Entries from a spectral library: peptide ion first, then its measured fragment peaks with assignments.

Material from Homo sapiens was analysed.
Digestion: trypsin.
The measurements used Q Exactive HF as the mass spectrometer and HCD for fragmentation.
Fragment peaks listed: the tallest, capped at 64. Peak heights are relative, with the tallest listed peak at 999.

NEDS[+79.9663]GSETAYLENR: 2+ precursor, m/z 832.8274
121.029 (218)
126.055 (697)
129.102 (100)
138.055 (607)
144.066 (245)
167.034 (107)
168.066 (279)
175.119 (109) y1
186.076 (370)
197.045 (213)
200.062 (345)
204.087 (928)
216.098 (181) a2
226.082 (175) b2-H2O
234.145 (186)
244.093 (207) b2
283.104 (251)
289.162 (421) y2
290.087 (999)
340.125 (460)
366.140 (110)
418.204 (367) y3
531.289 (407) y4
536.272 (588)
646.315 (441)
693.306 (303)
694.352 (686) y5
759.400 (243)
762.848 (244)
765.390 (622) y6
866.437 (595) y7
982.408 (178)
995.479 (424) y8
1082.511 (205) y9
1096.454 (217)
1133.548 (675)
1139.531 (172) y10
1208.549 (220) y11-H3PO4
1209.538 (327)
1323.583 (459) y12-H3PO4
1399.609 (249)
Assignment confidence: 99%

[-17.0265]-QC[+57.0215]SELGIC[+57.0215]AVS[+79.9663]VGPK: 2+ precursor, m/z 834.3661
175.332 (153)
199.072 (616) int SE-H2O
217.083 (405) int SE
250.082 (169)
268.093 (286)
272.070 (310) b2
301.187 (384) y3
330.166 (222) int SEL
341.092 (276) b3-H2O
359.102 (511) b3
394.494 (419)
469.278 (477) y5-H3PO4
470.135 (601) b4-H2O
488.146 (410) b4
568.346 (276) y6-H3PO4
601.230 (325) b5
639.384 (391) y7-H3PO4
658.251 (308) b6
799.415 (953) y8-H3PO4
969.520 (999) y10-H3PO4
1577.903 (361)
1578.034 (781)
Assignment confidence: 99%

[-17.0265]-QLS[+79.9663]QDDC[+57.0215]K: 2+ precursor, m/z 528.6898
84.081 (452) K-NH3 immonium
86.097 (364) L/I immonium
129.103 (463) y1-H2O
147.113 (150) y1
197.129 (391) a2
225.124 (382) b2
303.055 (277)
307.143 (999) y2
311.172 (698)
399.868 (278)
399.882 (507)
422.203 (282) b4-H3PO4
471.187 (345)
537.198 (444) y4
635.232 (369)
Assignment confidence: 99%